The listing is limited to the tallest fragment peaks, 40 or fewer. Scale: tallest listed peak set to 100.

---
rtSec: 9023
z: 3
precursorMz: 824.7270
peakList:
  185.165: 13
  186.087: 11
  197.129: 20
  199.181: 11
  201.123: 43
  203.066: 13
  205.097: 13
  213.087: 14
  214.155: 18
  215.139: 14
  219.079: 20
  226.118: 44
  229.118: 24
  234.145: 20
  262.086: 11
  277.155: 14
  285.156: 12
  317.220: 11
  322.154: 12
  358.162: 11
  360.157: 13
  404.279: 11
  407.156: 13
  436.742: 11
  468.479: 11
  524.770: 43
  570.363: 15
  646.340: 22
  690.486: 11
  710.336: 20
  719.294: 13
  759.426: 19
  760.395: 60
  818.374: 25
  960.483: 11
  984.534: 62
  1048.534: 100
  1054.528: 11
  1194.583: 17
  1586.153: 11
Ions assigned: 234.145 = y(2) | 710.336 = y(6) | 1048.534 = y(9) | 524.770 = y(9)^2 | 219.079 = b(2) | 818.374 = b(8) | 646.340 = y(6)-CH4SO | 759.426 = y(7)-CH4SO | 984.534 = y(9)-CH4SO | 285.156 = GQV internal | 407.156 = FGSD internal
First choice: M(+15.99)ASIDGQVFGSDSLPQLSEM(+15.99)LSK (confidence 90%)
Modifications: oxidation on M1 and oxidation on M20
Chemical formula: C104H170N26O39S2
Matched intensity: 42%
Bonds covered: 5 of 22
Source protein: Large ribosomal subunit protein uL10 (rplJ, Q8KG17)
Protein positions: 110-132
Taxon: Chlorobaculum tepidum
Neutral mass: 2471.159 Da
Residues whose order the peaks leave open: M1-A2, S3-V8, F9-L14, P15-L17, S18-L21, S22-K23

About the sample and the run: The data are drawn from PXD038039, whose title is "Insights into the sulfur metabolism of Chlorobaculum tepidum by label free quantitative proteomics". The analysed material came from Chlorobaculum tepidum TLS. Lysis in S-TRAP buffer, TCEP/IAA, S-TRAP digestion, C18 desalting; nanoLC (C18, 45 min gradient for globules, 180 min for cells) on Orbitrap Fusion Lumos, DDA, HCD. Conditions of this sample: material: whole cell lysate; time: 20 hours post incubation. Digestion enzyme: trypsin. Dissociation method: HCD.